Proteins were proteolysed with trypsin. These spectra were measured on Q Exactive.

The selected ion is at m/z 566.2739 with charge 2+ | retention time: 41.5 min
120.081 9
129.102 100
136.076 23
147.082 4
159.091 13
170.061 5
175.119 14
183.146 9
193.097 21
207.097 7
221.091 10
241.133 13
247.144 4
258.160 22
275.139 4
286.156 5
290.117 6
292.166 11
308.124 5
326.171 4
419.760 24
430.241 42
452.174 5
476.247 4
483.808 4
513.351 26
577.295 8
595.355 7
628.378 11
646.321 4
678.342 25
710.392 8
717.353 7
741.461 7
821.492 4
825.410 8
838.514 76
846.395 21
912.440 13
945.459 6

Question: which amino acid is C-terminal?
Arginine, R.

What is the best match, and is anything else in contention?
WVEATDPSAR, confident

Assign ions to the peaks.
imm(W) (159.091), y(1) (175.119), a(2) (258.160), b(2) (286.156), y(4) (430.241), y(6) (646.321), y(7) (717.353), y(8) (846.395), y(9) (945.459)

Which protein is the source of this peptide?
Asparagine synthetase [glutamine-hydrolyzing] (ASNS, Q5ZJU3), residues 541 to 550.

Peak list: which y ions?
y1, y4, y6, y7, y8 and y9.

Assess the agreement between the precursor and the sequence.
The theoretical m/z is 566.2751, which gives an error of -2.1 ppm.

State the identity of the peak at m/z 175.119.
Peak m/z 175.119 -> y(1): the last residue (R), charge 1+.